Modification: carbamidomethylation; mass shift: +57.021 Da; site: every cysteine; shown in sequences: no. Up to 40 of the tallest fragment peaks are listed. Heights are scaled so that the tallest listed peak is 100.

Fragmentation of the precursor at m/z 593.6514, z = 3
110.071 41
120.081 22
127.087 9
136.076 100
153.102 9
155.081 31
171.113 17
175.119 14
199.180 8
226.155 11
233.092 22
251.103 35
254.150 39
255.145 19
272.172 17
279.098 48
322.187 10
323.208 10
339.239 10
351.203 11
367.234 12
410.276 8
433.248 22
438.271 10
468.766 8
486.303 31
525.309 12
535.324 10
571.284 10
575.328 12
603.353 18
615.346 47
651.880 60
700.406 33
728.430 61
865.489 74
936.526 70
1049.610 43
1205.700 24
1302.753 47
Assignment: YDTPPGVLAHLETLPR 99%
Formula: C81H127N21O24
Calculated monoisotopic mass: 1777.9363 Da
Mass error: -2.2 ppm
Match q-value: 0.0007
Stretches of unproven order: Y1-D2, G6-V7, T13-L14
Ion assignments:
| m/z | ion |
|---|---|
| 175.119 | y1+ |
| 272.172 | y2+ |
| 486.303 | y4+ |
| 615.346 | y5+ |
| 728.430 | y6+ |
| 865.489 | y7+ |
| 433.248 | y7++ |
| 936.526 | y8+ |
| 468.766 | y8++ |
| 1049.610 | y9+ |
| 525.309 | y9++ |
| 1205.700 | y11+ |
| 603.353 | y11++ |
| 1302.753 | y12+ |
| 651.880 | y12++ |
| 700.406 | y13++ |
| 279.098 | b2+ |
| 255.145 | y2-NH3+ |
| 251.103 | a2+ |
| 127.087 | internal PG-CO |
| 155.081 | internal PG |
| 254.150 | internal PGV |
| 322.187 | internal LAH |
| 351.203 | internal PPGV |
| 367.234 | internal PGVL |
| 438.271 | internal PGVLA |
| 535.324 | internal PPGVLA |
| 575.328 | internal PGVLAH |
| 110.071 | immonium H |
| 136.076 | immonium Y |

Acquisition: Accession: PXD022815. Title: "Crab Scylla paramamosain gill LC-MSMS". The biological material was derived from Scylla paramamosain. Proteins were digested with trypsin. Which instrument and fragmentation? Orbitrap Fusion Lumos and HCD.